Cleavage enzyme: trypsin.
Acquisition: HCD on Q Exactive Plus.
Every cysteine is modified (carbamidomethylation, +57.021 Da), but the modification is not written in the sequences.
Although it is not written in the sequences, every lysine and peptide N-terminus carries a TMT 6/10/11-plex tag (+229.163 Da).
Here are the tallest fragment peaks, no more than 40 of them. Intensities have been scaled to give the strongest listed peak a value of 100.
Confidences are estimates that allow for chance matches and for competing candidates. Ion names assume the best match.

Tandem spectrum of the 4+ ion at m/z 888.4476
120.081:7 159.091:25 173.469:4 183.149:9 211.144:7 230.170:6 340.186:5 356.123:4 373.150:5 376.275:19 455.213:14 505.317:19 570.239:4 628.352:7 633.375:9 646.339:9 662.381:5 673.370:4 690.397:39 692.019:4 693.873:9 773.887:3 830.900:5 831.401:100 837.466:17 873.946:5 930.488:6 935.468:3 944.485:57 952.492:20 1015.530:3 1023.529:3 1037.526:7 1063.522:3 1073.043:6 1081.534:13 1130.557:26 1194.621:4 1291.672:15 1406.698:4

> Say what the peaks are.
m/z 120.081: imm(F)
m/z 159.091: imm(W)
m/z 183.149: internal PL-CO
m/z 211.144: internal PL
m/z 230.170: whole tag
m/z 340.186: internal PLE
m/z 373.150: internal WAD
m/z 376.275: y_1
m/z 455.213: internal DPLE
m/z 505.317: y_2
m/z 628.352: b_9^2
m/z 633.375: y_3
m/z 646.339: y_9^2
m/z 662.381: b_3
m/z 673.370: y_4-NH3
m/z 690.397: y_4
m/z 693.873: b_10^2
m/z 773.887: b_11^2
m/z 831.401: b_12^2
m/z 837.466: y_5
m/z 935.468: y_6-NH3
m/z 944.485: b_14^2
m/z 952.492: y_6
m/z 1037.526: b_15^2
m/z 1063.522: y_7-H2O
m/z 1073.043: b_16^2
m/z 1081.534: y_7
m/z 1130.557: b_17^2
m/z 1194.621: y_8
m/z 1291.672: y_9
m/z 1406.698: y_10

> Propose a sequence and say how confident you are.
FREPPTQGLMCDILWADPLEDFGQEK
Estimated confidence: secure

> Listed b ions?
b3, b9, b10, b11, b12, b14, b15, b16 and b17.

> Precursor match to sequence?
The m/z should be 888.4492 in theory, so the error is -1.8 ppm.

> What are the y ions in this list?
y1, y2, y3, y4, y5, y6, y7, y8, y9 and y10.

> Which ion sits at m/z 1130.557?
m/z 1130.557: b_17^2, the first 17 residues (FREPPTQGLMCDILWAD), charge 2+.